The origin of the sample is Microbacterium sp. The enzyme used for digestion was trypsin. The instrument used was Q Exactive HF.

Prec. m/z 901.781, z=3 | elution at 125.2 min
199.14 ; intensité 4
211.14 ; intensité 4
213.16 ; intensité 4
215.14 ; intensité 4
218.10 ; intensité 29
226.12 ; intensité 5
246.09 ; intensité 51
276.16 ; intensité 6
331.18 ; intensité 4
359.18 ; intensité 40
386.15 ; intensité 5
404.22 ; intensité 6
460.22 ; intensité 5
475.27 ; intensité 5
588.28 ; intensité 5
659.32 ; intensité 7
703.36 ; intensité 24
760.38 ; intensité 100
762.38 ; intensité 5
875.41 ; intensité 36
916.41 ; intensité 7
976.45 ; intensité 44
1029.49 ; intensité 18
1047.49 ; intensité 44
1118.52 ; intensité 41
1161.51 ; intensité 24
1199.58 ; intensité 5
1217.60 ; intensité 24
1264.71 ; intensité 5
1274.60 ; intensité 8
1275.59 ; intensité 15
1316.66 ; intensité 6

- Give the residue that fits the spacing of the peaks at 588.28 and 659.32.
  The two peaks differ by 71.04; this matches alanine (A), residue mass 71.04.

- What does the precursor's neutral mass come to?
  Taking the proton mass 1.00728 off the m/z and then multiplying by 3 gives 2702.321 Da.

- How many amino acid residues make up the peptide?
  27 residues long.

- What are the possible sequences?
  NMITGAAQMDGAILVVAATDGPMAQTR [0.99]

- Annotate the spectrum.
  199.14 VV internal
213.16 LV internal
215.14 IT internal
218.10 a(2)
246.09 b(2)
276.16 y(2)
331.18 a(3)
359.18 b(3)
404.22 y(3)
460.22 b(4)
475.27 y(4)
588.28 b(6)
659.32 b(7)
703.36 y(6)
760.38 y(7)
875.41 y(8)
976.45 y(9)
1029.49 y(10)-18
1047.49 y(10)
1118.52 y(11)
1161.51 b(12)
1199.58 y(12)-18
1217.60 y(12)
1274.60 b(13)
1316.66 y(13)

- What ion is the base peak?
  m/z 760.38 = y(7); the last 7 residues (GPMAQTR), charge 1+.